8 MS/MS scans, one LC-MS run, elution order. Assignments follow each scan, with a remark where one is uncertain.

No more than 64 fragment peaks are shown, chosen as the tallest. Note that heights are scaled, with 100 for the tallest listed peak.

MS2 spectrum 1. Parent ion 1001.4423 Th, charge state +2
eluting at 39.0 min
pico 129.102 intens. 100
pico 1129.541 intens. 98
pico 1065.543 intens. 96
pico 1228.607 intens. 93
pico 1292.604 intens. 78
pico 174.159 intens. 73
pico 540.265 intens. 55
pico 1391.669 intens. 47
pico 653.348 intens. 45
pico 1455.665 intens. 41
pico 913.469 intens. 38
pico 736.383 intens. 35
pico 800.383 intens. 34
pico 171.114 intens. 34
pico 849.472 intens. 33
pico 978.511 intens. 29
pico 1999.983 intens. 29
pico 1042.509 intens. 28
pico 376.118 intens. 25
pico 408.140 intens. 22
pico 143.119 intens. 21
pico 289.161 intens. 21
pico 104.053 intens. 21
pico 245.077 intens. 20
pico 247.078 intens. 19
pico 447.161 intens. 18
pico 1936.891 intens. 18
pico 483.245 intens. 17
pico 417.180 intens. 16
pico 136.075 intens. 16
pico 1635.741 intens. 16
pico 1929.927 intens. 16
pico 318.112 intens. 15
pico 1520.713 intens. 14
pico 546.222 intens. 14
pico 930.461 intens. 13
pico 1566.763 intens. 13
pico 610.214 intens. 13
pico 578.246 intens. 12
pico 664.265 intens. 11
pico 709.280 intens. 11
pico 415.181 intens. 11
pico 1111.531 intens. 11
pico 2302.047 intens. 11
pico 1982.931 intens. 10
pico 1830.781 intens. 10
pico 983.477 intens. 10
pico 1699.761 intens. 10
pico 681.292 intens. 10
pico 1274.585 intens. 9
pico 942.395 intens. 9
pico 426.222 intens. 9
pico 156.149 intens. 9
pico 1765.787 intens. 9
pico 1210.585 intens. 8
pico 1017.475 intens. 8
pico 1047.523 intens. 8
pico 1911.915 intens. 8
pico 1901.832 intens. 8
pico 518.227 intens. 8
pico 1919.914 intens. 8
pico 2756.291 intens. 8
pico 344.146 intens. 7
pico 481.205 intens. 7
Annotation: 104.05 Imm-M, 136.08 Imm-Y, 143.12 a2, 171.11 b2, 245.08 internal-DE, 289.16 y2, 318.11 internal-AMD, 376.12 internal-MDE, 408.14 internal-DEY, 417.18 b4, 426.22 y3, 483.25 y4, 518.23 a5, 540.27 y5, 546.22 b5, 653.35 y6, 681.29 a6, 709.28 b6, 736.38 y7-CH4SO, 800.38 y7, 849.47 y8-CH4SO, 913.47 y8, 942.40 y16-H2O++, 978.51 y9-CH4SO, 1042.51 y9, 1065.54 y10-CH4SO, 1111.53 y10-H2O, 1129.54 y10, 1228.61 y11-CH4SO, 1274.59 y11-H2O, 1292.60 y11, 1391.67 y12-CH4SO, 1455.67 y12, 1520.71 y13-CH4SO, 1635.74 y14-CH4SO, 1830.78 y15, 1901.83 y16
Interpretation: VAMDEYYSELM(+15.99)LGGHNR selected as M+1
Confidence in the match: 0.99
Molecular formula: C85H129N23O29S2 | Intensity explained: 70% | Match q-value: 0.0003 | Observed mass: 2000.870 Da (M+1 peak) | Residues whose order the peaks leave open: M3-D4, N16-R17

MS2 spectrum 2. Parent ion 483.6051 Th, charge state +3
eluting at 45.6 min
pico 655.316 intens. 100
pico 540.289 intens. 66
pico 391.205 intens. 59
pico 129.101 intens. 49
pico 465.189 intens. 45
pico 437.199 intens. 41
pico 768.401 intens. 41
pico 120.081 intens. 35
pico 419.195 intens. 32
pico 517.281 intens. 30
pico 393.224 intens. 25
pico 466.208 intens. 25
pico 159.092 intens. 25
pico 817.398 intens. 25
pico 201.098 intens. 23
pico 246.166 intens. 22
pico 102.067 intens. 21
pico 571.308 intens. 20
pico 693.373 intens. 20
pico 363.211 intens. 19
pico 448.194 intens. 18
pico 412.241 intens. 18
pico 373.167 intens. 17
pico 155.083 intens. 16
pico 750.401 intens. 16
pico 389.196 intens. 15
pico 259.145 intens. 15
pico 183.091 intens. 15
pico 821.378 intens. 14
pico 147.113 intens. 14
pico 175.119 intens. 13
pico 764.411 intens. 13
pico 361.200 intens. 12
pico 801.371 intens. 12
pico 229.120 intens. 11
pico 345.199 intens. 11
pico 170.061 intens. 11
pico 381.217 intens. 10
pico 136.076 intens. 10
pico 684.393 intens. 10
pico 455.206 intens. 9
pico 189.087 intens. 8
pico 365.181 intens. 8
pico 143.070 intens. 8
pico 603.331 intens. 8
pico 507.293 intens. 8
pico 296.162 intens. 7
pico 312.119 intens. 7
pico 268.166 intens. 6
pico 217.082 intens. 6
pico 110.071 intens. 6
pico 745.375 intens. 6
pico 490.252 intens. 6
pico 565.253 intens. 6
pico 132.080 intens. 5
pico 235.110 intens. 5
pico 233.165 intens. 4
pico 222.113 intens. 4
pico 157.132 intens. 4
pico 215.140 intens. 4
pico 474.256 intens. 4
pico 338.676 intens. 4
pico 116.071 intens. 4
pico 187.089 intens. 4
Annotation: 120.08 Imm-F, 129.10 y1-H2O, 147.11 y1, 159.09 Imm-W, 338.68 y5-NH3++, 507.29 y4, 571.31 b5, 684.39 b6, 693.37 y5, 764.41 y6
Interpretation: KLAEELAWNFVK selected as M+1
Confidence in the match: 0.80
Close rivals: other [0.20]
Observed mass: 1447.793 Da (M+1 peak)

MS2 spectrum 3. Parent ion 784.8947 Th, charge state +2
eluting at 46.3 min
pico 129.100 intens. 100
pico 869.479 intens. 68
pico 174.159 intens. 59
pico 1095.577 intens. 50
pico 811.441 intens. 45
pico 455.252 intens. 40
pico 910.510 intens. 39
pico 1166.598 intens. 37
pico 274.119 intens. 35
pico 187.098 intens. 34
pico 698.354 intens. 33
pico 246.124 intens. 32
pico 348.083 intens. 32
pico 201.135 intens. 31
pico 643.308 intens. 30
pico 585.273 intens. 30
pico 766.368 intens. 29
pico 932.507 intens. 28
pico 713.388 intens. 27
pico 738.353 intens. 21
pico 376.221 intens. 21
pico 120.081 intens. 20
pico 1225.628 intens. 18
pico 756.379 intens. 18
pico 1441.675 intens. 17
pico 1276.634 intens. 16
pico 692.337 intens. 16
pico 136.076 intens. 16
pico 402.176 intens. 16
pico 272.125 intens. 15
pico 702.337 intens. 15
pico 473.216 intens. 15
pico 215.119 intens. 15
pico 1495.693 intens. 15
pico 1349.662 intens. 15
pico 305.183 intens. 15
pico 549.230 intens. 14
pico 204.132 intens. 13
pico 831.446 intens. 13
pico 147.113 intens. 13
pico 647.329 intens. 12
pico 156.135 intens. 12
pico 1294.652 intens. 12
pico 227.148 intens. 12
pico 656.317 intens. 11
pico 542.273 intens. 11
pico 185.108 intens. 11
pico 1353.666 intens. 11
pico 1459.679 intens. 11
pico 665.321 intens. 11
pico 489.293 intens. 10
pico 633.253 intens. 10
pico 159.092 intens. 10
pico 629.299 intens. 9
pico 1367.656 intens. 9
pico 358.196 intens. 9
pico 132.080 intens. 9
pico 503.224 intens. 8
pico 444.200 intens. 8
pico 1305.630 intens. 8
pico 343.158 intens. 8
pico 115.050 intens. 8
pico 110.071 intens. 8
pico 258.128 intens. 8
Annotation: 136.08 Imm-Y, 147.11 y1, 159.09 Imm-W, 204.13 y2, 246.12 a2, 274.12 b2, 305.18 y3, 376.22 y4, 402.18 b3, 473.22 b4, 831.45 y8, 932.51 y9, 1095.58 y10, 1166.60 y11, 1276.63 y12-H2O, 1294.65 y12
Interpretation: SWQAYTDNLLATGK selected as M+1
Confidence in the match: 0.99
Molecular formula: C70H106N18O23 | Intensity explained: 25% | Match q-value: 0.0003 | Observed mass: 1567.775 Da (M+1 peak) | Residues whose order the peaks leave open: S1-W2, D7-L10

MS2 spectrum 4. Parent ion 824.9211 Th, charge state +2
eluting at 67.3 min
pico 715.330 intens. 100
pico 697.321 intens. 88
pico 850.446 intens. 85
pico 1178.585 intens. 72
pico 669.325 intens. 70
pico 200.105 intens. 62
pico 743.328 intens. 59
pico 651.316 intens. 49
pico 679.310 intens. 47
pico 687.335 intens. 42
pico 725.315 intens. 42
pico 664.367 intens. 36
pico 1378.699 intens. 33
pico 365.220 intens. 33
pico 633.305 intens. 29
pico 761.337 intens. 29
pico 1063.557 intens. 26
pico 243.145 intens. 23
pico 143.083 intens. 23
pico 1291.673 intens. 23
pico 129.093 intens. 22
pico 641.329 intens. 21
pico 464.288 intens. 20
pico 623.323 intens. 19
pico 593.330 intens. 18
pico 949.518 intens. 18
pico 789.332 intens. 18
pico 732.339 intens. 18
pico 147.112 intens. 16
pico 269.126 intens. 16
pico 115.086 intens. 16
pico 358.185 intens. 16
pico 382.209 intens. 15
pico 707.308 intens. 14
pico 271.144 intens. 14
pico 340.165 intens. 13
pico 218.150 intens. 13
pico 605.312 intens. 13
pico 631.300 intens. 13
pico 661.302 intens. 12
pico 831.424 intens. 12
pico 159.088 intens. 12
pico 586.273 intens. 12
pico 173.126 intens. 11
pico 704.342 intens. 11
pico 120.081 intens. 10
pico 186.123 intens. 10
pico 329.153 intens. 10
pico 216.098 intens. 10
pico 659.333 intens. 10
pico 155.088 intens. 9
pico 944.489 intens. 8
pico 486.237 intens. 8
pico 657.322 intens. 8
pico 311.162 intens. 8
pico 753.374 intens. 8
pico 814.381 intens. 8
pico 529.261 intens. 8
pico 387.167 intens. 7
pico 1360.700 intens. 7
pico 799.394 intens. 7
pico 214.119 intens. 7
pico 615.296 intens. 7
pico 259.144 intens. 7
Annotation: no assignments
Interpretation: unassigned
Observed mass: 1647.828 Da

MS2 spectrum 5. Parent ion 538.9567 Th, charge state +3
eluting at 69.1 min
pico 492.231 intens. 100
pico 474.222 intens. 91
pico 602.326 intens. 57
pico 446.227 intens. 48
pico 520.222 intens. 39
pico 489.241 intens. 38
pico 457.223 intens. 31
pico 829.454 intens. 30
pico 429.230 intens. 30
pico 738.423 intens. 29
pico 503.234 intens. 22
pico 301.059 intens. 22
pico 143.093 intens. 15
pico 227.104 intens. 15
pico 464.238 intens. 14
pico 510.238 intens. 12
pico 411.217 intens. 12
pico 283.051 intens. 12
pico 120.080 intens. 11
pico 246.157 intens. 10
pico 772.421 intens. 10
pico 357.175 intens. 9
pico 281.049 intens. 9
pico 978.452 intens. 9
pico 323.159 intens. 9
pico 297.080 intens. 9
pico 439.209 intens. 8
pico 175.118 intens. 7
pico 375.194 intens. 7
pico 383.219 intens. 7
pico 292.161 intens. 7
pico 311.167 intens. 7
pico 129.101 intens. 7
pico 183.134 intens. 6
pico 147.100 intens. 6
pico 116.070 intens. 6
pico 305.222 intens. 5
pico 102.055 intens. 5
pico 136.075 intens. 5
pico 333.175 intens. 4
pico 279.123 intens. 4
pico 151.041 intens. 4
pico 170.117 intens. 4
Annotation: 102.06 a1, 175.12 y1, 246.16 y2, 357.18 b3, 375.19 y3, 489.24 y4, 602.33 y5, 772.42 y7, 829.45 y8
Interpretation: ENILTDVGGILNEAR selected as M+1
Confidence in the match: 0.99
Molecular formula: C68H116N20O25 | Intensity explained: 22% | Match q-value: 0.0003 | Observed mass: 1613.848 Da (M+1 peak) | Residues whose order the peaks leave open: E1-I3, L4-V7, G9-I10

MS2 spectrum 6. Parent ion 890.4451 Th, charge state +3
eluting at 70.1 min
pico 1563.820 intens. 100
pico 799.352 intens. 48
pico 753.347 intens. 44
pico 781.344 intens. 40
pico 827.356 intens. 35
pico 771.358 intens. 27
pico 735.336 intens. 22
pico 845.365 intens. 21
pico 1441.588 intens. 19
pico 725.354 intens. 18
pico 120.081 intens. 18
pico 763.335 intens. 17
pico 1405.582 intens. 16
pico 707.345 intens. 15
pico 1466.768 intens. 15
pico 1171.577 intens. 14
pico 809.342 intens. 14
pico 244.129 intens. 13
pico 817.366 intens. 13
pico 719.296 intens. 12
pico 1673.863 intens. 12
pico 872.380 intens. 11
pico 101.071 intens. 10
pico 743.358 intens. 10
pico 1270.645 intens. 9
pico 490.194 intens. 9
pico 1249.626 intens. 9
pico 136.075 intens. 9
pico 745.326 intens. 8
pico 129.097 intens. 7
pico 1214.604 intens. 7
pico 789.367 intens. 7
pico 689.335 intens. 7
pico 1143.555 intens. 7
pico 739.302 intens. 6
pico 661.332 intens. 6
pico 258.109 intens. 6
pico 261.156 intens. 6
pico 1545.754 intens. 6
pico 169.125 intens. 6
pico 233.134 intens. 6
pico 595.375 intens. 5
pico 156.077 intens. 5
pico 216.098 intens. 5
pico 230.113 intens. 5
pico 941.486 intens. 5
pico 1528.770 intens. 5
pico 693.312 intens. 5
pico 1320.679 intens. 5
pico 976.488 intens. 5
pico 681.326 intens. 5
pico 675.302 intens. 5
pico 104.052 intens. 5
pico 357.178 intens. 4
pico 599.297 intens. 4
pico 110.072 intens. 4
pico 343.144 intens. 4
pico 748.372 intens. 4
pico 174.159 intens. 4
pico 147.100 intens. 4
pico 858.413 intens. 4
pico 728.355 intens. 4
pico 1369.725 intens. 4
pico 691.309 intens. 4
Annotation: 101.07 Imm-Q, 104.05 Imm-M, 110.07 Imm-H, 120.08 Imm-F, 343.14 b3-H2O, 357.18 internal-LDQ, 490.19 b4, 941.49 y8, 1171.58 y10, 1270.65 y11, 1369.73 y12, 1466.77 y13, 1563.82 y14, 1673.86 y15-H2O
Interpretation: MTQELFLDQPPVVTELFNHDAPK
Confidence in the match: 0.90
Molecular formula: C121H185N29O37S | Mass error: -2.7 ppm | Intensity explained: 27% | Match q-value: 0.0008 | Observed mass: 2668.313 Da | Residues whose order the peaks leave open: M1-E4, L5-Q9, T14-E15, L16-K23

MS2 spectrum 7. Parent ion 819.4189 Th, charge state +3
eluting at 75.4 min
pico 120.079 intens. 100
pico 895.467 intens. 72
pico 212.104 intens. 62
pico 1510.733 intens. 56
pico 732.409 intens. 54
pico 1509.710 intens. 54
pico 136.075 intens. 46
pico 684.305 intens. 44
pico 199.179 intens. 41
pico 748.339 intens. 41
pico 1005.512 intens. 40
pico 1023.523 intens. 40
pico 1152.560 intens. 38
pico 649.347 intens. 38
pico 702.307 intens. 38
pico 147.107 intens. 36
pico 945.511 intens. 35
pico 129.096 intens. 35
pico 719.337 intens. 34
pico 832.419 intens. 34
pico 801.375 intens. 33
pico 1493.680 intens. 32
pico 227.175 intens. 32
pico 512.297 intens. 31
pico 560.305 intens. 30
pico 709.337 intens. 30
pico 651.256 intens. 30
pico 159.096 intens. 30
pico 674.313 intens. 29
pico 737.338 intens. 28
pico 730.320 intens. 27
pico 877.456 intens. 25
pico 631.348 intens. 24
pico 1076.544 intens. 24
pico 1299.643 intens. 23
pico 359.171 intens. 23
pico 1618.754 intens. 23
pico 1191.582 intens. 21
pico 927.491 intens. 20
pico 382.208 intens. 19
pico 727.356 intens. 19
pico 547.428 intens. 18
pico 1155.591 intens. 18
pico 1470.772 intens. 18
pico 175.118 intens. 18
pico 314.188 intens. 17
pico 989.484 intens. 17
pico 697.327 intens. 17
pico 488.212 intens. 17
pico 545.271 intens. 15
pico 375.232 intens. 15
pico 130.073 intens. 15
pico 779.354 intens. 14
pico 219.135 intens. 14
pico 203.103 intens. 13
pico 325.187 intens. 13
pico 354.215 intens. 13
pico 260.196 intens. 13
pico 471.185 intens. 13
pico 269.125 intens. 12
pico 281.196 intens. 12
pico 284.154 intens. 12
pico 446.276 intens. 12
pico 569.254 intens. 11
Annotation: 120.08 Imm-F, 136.08 Imm-Y, 199.18 a2, 212.10 internal-PN, 227.18 b2, 260.20 y2, 269.13 internal-GPN, 325.19 internal-PNI, 359.17 internal-PNF, 382.21 internal-GPNI, 446.28 y3, 488.21 internal-PNFE, 631.35 y5, 732.41 y6, 832.42 b8, 877.46 y7-H2O, 895.47 y7, 927.49 b9-H2O, 945.51 b9, 1005.51 y8-H2O, 1023.52 y8, 1152.56 y9, 1299.64 y10, 1493.68 y12-NH3, 1510.73 y12
Interpretation: ILSSYGPNIPNFEQYTANWLK selected as M+1
Confidence in the match: 0.99
Molecular formula: C115H167N27O33 | Intensity explained: 48% | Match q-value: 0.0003 | Observed mass: 2455.235 Da (M+1 peak) | Residues whose order the peaks leave open: S3-N8, P10-N11, A17-N18, L20-K21

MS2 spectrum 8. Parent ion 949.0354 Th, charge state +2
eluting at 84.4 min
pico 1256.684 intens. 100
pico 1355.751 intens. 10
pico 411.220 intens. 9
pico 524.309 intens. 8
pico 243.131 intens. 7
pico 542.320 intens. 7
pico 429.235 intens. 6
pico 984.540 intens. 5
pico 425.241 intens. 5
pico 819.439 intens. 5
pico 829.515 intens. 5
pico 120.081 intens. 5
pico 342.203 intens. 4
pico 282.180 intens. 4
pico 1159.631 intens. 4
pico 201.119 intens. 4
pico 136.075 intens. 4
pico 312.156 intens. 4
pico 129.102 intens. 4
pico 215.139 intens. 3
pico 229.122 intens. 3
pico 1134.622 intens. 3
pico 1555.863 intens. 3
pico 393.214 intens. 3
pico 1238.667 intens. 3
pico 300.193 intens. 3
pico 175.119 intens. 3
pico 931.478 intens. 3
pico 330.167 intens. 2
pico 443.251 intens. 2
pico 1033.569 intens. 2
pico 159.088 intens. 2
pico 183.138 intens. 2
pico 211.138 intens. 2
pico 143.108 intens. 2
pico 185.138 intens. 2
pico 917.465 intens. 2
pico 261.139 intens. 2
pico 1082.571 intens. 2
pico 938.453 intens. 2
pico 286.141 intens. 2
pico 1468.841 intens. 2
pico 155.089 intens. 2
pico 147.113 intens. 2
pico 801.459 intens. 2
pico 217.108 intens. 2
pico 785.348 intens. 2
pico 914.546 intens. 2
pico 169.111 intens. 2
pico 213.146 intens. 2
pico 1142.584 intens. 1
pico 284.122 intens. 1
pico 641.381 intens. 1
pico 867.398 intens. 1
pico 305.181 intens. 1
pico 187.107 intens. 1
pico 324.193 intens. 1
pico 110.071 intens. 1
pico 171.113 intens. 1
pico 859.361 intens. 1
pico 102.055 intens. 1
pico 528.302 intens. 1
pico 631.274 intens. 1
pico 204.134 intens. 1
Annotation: 102.06 a1, 175.12 y1, 187.11 internal-VS, 215.14 a2, 243.13 b2, 282.18 internal-LVS-H2O, 300.19 internal-LVS, 324.19 b3-H2O, 342.20 b3, 411.22 b4-H2O, 429.24 b4, 524.31 b5-H2O, 542.32 b5, 641.38 b6, 829.52 y7, 1159.63 y11, 1238.67 y12-H2O, 1256.68 y12, 1355.75 y13, 1468.84 y14, 1555.86 y15
Interpretation: ELVSLVPGASDLLISLDR
Confidence in the match: 0.90
Molecular formula: C84H145N21O28 | Mass error: -0.3 ppm | Intensity explained: 65% | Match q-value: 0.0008 | Observed mass: 1896.056 Da | Residues whose order the peaks leave open: E1-L2, G8-D11, L12-D17

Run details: The protease here was trypsin.